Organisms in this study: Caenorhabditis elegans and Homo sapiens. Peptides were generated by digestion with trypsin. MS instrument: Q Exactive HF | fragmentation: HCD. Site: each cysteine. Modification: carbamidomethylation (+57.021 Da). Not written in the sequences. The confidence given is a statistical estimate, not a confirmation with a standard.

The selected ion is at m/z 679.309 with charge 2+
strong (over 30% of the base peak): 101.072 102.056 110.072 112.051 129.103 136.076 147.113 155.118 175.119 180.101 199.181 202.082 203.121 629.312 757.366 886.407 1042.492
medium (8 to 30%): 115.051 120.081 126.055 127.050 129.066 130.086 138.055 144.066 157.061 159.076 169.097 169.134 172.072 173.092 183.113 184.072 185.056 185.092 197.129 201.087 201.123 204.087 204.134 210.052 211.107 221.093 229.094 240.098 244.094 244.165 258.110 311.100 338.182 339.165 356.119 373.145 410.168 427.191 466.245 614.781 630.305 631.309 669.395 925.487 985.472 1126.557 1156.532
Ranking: {"SNNGVEQYQYR": "99%"}
Modified residues: none; Elemental formula: C57H84N18O21; Intensity explained: 38%; Backbone bonds with an ion: 9 of 10; From protein: Nuclear migration and anchoring protein unc-84 (unc-84, Q20745); Protein positions: 213-223; Taxon: Caenorhabditis elegans; Neutral mass: 1356.603 Da; Order taken from the database: S1-N2
Peak identities: 175.119 [y1 +R]; 338.182 [y2 +Y]; 466.245 [y3 +Q]; 629.312 [y4 +Y]; 757.366 [y5 +Q]; 886.407 [y6 +E]; 985.472 [y7 +V]; 1042.492 [y8 +G]; 1156.532 [y9 +N]; 202.082 [b2 +SN]; 373.145 [b4 +NG]; 184.072 [b2-H2O]; 185.056 [b2-NH3]; 356.119 [b4-NH3]; 101.072 [immonium Q]; 102.056 [immonium E]; 136.076 [immonium Y]